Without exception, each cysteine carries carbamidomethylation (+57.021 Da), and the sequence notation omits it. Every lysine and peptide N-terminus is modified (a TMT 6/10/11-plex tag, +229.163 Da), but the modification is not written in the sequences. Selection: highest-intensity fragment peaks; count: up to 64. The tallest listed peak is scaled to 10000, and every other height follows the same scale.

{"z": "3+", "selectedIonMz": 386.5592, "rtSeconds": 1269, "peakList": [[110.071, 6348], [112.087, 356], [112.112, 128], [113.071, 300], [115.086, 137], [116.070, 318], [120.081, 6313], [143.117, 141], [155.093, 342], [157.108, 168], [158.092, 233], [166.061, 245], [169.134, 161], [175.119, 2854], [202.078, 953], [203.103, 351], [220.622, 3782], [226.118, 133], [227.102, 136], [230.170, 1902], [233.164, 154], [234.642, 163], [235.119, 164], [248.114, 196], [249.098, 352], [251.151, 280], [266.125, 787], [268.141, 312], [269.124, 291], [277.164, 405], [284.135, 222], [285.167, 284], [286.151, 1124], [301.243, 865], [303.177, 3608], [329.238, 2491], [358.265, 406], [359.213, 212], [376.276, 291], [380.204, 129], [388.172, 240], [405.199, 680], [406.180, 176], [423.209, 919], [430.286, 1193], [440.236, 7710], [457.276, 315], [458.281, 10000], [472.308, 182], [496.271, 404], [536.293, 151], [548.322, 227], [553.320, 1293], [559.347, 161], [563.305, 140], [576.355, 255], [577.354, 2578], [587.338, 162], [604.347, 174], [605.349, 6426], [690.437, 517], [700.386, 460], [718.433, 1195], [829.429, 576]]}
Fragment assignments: 175.119 = y1 +R, 303.177 = y2 +Q, 440.236 = y3 +H, 220.622 = y3^2, 553.320 = y4 +I, 277.164 = y4^2, 700.386 = y5 +F, 829.429 = y6 +E, 329.238 = b1 +V, 458.281 = b2 +E, 605.349 = b3 +F, 718.433 = b4 +I, 157.108 = y1-H2O, 158.092 = y1-NH3, 285.167 = y2-H2O, 286.151 = y2-NH3, 423.209 = y3-NH3, 536.293 = y4-NH3, 587.338 = b3-H2O, 301.243 = a1, 430.286 = a2, 577.354 = a3, 690.437 = a4, 251.151 = int. IH, 266.125 = int. HQ, 110.071 = Imm-H, 112.087 = Imm-R-NH3, 120.081 = Imm-F, 230.170 = tag ion
Plausible peptides:
* VEFIHQR	99%
Modified residues: only the fixed ones
Chemical formula: C50[13C]4H85N14[15N]O13
Calculated monoisotopic mass: 1156.6556 Da
Precursor mass error: +0.2 ppm
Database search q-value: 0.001
Precursor neutral mass: 1156.656 Da
Order taken from the database: none

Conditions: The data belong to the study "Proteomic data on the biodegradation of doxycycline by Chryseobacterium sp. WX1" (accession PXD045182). Sample from Chryseobacterium sp. P567. Conditions of this sample: strain: WX1; material: cells; time: 24 h; medium: doxycycline degradation medium. Protease: trypsin. MS instrument: Orbitrap Exploris 480 | fragmentation: HCD.